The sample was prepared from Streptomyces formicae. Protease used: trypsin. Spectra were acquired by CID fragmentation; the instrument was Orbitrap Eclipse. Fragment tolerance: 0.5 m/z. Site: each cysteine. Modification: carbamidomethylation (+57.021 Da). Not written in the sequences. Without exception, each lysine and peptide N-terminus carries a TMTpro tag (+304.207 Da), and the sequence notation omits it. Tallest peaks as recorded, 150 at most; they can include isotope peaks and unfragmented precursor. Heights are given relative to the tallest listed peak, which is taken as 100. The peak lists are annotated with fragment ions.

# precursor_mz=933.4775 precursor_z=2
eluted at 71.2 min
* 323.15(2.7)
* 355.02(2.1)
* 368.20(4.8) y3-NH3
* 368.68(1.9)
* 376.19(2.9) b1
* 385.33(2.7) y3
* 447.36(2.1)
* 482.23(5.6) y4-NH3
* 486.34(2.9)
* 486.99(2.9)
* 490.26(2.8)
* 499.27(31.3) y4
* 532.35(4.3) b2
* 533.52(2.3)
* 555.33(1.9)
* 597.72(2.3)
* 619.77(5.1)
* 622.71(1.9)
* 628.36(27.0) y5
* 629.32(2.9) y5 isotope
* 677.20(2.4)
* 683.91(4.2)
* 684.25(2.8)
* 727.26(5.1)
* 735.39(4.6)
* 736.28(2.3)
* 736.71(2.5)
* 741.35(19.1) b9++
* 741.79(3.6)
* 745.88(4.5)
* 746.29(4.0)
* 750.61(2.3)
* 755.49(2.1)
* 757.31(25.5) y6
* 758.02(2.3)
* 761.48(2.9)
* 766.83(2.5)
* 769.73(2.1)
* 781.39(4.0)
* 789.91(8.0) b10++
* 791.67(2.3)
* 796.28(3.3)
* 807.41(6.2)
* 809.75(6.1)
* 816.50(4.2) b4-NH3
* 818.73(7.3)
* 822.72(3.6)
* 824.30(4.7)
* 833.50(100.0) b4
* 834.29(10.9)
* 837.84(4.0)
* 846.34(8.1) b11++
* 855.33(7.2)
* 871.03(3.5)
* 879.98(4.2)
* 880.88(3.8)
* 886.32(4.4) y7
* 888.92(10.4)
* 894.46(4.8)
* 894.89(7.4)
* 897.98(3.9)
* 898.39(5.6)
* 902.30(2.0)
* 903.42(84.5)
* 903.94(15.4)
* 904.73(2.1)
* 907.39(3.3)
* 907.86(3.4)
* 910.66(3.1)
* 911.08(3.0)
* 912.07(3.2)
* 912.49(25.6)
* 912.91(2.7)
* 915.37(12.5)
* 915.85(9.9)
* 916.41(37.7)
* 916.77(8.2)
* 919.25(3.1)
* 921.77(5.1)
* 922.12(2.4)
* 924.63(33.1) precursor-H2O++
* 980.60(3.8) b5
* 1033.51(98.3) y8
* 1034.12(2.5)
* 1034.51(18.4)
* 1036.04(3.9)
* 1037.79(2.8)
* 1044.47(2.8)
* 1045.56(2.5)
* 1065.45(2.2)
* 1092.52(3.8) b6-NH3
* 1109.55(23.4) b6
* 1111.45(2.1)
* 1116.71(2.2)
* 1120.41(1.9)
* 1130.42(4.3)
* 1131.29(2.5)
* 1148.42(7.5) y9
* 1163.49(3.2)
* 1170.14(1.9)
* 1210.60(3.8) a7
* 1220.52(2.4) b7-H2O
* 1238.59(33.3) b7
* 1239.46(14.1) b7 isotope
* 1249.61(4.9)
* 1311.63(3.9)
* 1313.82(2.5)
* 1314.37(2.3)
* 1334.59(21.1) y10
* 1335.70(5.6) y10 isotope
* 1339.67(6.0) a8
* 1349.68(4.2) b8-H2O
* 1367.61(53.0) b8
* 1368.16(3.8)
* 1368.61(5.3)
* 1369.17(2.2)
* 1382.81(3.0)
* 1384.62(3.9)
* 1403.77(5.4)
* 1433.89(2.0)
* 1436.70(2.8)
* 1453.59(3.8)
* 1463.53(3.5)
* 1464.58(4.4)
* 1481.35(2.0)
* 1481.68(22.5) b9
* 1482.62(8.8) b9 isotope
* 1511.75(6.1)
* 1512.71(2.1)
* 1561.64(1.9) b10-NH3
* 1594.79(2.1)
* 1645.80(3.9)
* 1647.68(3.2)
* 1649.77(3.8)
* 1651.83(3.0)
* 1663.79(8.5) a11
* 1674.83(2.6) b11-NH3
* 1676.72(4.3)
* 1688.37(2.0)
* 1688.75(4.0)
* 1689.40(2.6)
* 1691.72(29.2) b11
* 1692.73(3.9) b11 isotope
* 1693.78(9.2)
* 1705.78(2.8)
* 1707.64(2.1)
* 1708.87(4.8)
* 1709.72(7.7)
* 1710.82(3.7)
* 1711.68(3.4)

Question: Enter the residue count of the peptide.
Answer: A total of 12 residues.

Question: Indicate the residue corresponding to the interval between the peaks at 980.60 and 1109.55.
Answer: The gap is 128.95, which matches glutamate (E), residue mass 129.04.

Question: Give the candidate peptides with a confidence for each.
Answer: ARWDFEEENPLR
Posterior probability: 99%

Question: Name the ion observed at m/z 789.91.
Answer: The ion at m/z 789.91 is b10++, corresponding to the first 10 residues (ARWDFEEENP), charge 2+.